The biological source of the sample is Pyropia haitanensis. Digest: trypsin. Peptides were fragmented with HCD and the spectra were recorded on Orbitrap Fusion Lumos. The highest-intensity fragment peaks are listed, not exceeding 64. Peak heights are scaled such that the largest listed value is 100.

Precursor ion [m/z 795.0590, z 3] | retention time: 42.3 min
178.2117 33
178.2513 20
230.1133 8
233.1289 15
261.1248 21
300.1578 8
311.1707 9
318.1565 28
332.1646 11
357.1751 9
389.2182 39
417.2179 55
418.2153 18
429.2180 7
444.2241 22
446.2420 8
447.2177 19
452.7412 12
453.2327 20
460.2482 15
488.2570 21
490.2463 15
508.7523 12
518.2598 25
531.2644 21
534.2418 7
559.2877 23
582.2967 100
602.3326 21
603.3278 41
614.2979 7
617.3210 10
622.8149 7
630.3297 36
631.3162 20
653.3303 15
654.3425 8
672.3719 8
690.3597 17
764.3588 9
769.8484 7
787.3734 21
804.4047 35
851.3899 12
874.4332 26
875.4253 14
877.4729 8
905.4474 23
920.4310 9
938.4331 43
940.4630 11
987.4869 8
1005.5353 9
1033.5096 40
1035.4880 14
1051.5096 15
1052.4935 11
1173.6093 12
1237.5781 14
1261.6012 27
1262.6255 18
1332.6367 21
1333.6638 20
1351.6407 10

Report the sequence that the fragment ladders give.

Precursor neutral mass is 2382.155 Da (m/z 795.0590, charge state 3+).

y series | from C-terminus | start H2O + H+ (19.018):
y ion 447.2177: +428.1999 = unidentified residues
y ion 518.2598: +71.0421 = A
y ion 617.3210: +99.0612 = V
y ion 764.3588: +147.0378 = M(+15.99)
y ion 851.3899: +87.0311 = S
y ion 938.4331: +87.0432 = S
y ion 1051.5096: +113.0765 = L/I
y ion 1237.5781: +186.0685 = possibly W, or A + D, or E + G (order not shown)
Going from the last y ion to the whole peptide (MH+): 1145.58 = unidentified residues

b series, N-terminal residue first, counted from a proton (1.007):
b ion 490.2463: +489.2390 = unidentified residues
b ion 603.3278: +113.0815 = L/I
b ion 690.3597: +87.0319 = S
b ion 804.4047: +114.0450 = N
b ion 905.4474: +101.0427 = T
b ion 1033.5096: +128.0622 = Q
b ion 1261.6012: +228.0916 = possibly D + L/I, or E + V, or M + P, or N + N (order not shown)
b ion 1332.6367: +71.0355 = A

Joining the ladders at b 1033.5096 and y 1237.5781: 113.08 = L/I
Joining the ladders at b 1261.6012 and y 1237.5781: 115.01 = D

These steps get as far as [489.2390]LSNTQLDALSSM[+15.9949]VA[428.1999], leaving the gaps open. Each L may be isoleucine.

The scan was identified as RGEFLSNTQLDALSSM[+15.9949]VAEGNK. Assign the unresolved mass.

RGEF weighs 489.234, for the gap of 489.2390.
EGNK weighs 428.202, for the gap of 428.1999.
Total: 2382.149 Da calculated, 2382.155 Da from the precursor.

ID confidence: 99%
Fragment ions: [(230.1133, "TQ internal"), (300.1578, "y6-18^2"), (357.1751, "QLD internal"), (444.2241, "b8-18^2"), (447.2177, "y4"), (453.2327, "b8^2"), (490.2463, "b4"), (508.7523, "b9-17^2"), (518.2598, "y5"), (603.3278, "b5"), (617.3210, "y6"), (631.3162, "b11^2"), (690.3597, "b6"), (764.3588, "y7"), (787.3734, "b7-17"), (804.4047, "b7"), (851.3899, "y8"), (874.4332, "y9-64"), (875.4253, "b16-17^2"), (905.4474, "b8"), (920.4310, "y9-18"), (938.4331, "y9"), (1033.5096, "b9"), (1051.5096, "y10"), (1237.5781, "y12"), (1261.6012, "b11"), (1332.6367, "b12")]